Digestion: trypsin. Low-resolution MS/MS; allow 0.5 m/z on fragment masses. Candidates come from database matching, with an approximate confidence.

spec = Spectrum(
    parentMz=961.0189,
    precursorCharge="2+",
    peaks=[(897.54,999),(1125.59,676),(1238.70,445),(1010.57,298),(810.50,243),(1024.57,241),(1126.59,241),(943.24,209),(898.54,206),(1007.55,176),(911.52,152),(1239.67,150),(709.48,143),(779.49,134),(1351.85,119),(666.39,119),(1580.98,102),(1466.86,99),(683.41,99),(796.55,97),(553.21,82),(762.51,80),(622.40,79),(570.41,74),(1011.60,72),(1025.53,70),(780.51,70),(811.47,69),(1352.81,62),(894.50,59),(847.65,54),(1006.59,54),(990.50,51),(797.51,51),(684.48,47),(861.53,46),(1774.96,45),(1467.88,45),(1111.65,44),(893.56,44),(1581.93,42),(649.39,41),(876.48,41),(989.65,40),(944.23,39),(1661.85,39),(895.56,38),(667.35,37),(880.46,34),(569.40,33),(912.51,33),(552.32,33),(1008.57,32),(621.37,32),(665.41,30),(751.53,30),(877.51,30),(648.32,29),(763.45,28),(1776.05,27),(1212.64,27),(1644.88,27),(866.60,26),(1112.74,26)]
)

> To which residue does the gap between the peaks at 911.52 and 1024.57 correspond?
With a residue mass of 113.08, leucine or isoleucine (L/I) matches the gap of 113.05.

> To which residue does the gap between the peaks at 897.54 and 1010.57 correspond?
Between the peaks lies a gap of 113.03, matching leucine or isoleucine (L/I), for which the residue mass is 113.08.

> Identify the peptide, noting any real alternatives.
LNLNDLLDISTSTNFLK
Certainty: 0.99

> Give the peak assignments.
b_5-H2O = 552.32 | b_5-NH3 = 553.21 | b_5 = 570.41 | y_5 = 622.40 | b_6-H2O = 665.41 | b_6-NH3 = 666.39 | b_6-NH3 isotope = 667.35 | b_6 = 683.41 | b_6 isotope = 684.48 | y_6 = 709.48 | b_7-NH3 = 779.49 | b_7-NH3 isotope = 780.51 | b_7 = 796.55 | b_7 isotope = 797.51 | y_7 = 810.50 | y_7 isotope = 811.47 | y_15 2+ = 847.65 | y_8-NH3 = 880.46 | b_8-H2O = 893.56 | b_8-NH3 = 894.50 | b_8-NH3 isotope = 895.56 | y_8 = 897.54 | y_8 isotope = 898.54 | b_8 = 911.52 | b_8 isotope = 912.51 | b_9-H2O = 1006.59 | b_9-NH3 = 1007.55 | b_9-NH3 isotope = 1008.57 | y_9 = 1010.57 | y_9 isotope = 1011.60 | b_9 = 1024.57 | b_9 isotope = 1025.53 | b_10 = 1111.65 | b_10 isotope = 1112.74 | y_10 = 1125.59 | y_10 isotope = 1126.59 | b_11 = 1212.64 | y_11 = 1238.70 | y_11 isotope = 1239.67 | y_12 = 1351.85 | y_12 isotope = 1352.81 | y_13 = 1466.86 | y_13 isotope = 1467.88 | y_14 = 1580.98 | y_14 isotope = 1581.93 | b_15-NH3 = 1644.88 | b_15 = 1661.85 | b_16 = 1774.96 | b_16 isotope = 1776.05

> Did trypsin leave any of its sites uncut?
No, none.

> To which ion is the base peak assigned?
The peak at m/z 897.54 comes from y_8, that is, the last 8 residues (STSTNFLK), charge 1+.